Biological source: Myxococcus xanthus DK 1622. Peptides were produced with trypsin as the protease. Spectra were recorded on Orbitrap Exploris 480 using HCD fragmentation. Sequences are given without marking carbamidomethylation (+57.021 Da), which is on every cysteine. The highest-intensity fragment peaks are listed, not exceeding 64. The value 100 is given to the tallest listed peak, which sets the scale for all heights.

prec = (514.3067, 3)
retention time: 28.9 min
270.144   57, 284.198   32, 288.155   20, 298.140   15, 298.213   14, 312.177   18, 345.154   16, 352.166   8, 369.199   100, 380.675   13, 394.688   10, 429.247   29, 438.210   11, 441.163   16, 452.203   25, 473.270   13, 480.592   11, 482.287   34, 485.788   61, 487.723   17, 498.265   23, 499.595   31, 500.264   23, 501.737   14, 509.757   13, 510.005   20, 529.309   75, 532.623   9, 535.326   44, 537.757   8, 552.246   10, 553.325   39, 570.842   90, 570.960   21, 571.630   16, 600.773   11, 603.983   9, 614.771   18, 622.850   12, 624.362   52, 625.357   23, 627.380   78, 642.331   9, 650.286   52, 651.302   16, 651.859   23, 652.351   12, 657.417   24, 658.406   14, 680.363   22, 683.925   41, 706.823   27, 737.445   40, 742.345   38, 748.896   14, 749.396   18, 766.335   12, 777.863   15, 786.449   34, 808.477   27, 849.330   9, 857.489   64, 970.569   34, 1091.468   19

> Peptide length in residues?
15 residues.

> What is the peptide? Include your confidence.
SSLLAVLAEKPSVAR
P(correct): 0.99
Could also be: none

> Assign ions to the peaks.
  570.842 y11^2
  627.380 y12^2
  529.309 y5
  857.489 y8
  485.788 y9^2
  270.144 b3-H2O
  535.326 y10^2
  683.925 y13^2
  970.569 y9
  786.449 y7
  284.198 int LAV
  429.247 y8^2
  288.155 b3
  298.213 int LLA
Apparently also in the isolation window: EDVDVHDGLEHALAALGHR [z=4] - y2 312.177, y3 369.199, y4 482.287, y5 553.325, y6 624.362, y7 737.445, y8 808.477